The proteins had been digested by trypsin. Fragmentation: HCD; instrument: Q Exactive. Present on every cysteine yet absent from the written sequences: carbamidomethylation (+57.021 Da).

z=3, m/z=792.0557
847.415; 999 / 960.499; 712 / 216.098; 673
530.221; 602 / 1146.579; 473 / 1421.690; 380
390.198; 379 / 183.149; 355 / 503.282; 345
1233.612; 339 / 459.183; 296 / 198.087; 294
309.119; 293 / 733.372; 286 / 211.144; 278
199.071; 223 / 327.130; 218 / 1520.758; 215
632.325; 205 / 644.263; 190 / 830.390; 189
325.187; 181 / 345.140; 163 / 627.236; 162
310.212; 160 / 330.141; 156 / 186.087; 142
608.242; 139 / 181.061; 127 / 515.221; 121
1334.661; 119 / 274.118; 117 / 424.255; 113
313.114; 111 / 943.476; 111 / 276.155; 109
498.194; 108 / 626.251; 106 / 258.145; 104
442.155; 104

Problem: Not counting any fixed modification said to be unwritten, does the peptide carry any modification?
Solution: Yes: acetylation on the N-terminus.

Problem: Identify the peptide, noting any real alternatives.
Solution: [Acetyl]-SSQNANPIVSTSWLNTELNEK
Match confidence: 99%

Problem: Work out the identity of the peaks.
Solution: internal PI-CO at 183.149 | internal NA at 186.087 | internal SQ-H2O at 198.087 | b2-H2O at 199.071 | internal PI at 211.144 | internal SQ at 216.098 | y2-H2O at 258.145 | internal SW at 274.118 | y2 at 276.155 | internal PIV at 310.212 | internal NPI at 325.187 | b3-H2O at 327.130 | internal SQN at 330.141 | b3 at 345.140 | y3 at 390.198 | internal NPIV at 424.255 | b4-NH3 at 442.155 | b4 at 459.183 | y4 at 503.282 | b5 at 530.221 | b6-H2O at 626.251 | b6-NH3 at 627.236 | y5 at 632.325 | b6 at 644.263 | y6 at 733.372 | y7-NH3 at 830.390 | y7 at 847.415 | y8-NH3 at 943.476 | y8 at 960.499 | y9 at 1146.579 | y10 at 1233.612 | y11 at 1334.661 | y12 at 1421.690 | y13 at 1520.758

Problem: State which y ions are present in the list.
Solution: y2, y3, y4, y5, y6, y7, y8, y9, y10, y11, y12 and y13.

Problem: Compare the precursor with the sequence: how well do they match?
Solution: theoretical_mz=792.0556; error=+0.2 ppm.